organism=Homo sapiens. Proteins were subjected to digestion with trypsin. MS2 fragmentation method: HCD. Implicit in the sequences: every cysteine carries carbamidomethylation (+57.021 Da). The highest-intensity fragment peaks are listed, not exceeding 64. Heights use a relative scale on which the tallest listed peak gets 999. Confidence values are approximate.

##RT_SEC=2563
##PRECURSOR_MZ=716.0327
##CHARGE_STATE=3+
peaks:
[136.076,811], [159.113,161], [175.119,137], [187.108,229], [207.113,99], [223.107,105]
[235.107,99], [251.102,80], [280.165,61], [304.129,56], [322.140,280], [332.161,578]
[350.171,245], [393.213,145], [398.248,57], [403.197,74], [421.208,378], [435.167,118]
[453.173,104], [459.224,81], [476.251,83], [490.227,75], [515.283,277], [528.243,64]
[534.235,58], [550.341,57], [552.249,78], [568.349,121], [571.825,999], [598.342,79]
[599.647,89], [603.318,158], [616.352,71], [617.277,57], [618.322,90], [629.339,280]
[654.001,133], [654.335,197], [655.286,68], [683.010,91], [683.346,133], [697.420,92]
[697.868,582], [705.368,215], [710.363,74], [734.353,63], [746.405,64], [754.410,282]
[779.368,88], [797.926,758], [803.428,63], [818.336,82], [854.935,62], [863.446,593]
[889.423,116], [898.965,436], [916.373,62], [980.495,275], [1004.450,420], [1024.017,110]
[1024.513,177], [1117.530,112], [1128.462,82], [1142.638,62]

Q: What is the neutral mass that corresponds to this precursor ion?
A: 2145.076 Da, which is the difference m/z − 1.00728 multiplied by 3.

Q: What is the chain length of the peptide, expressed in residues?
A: 19 residues long.

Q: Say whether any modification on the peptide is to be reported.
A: No modifications to list.

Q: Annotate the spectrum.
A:
ion	m/z
Imm-Y	136.076
a2	159.113
y1	175.119
b2	187.108
internal-YA-CO	207.113
internal-SY-CO	223.107
internal-YA	235.107
internal-SY	251.102
internal-SYA-H2O	304.129
internal-SYA	322.140
b3-H2O	332.161
b3	350.171
a4	393.213
b4-H2O	403.197
b4	421.208
y9^2+	515.283
b5-H2O	534.235
b5	552.249
y10^2+	571.825
y16^3+	599.647
y11^2+	629.339
y17^3+	654.001
y17^3+ 13C	654.335
y18^3+	683.010
y18^3+ 13C	683.346
y12^2+	697.868
y6	705.368
p-NH3^3+	710.363
b7-H2O	734.353
y13^2+	754.410
y14^2+	797.926
y15-NH3^2+	854.935
y15^2+	863.446
b8	889.423
y16^2+	898.965
y17^2+	980.495
b9	1004.450
y18^2+	1024.017
y18^2+ 13C	1024.513
b10	1117.530
y10	1142.638

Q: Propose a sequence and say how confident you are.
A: VSYAMSLHDLPARPTAFNR (99%)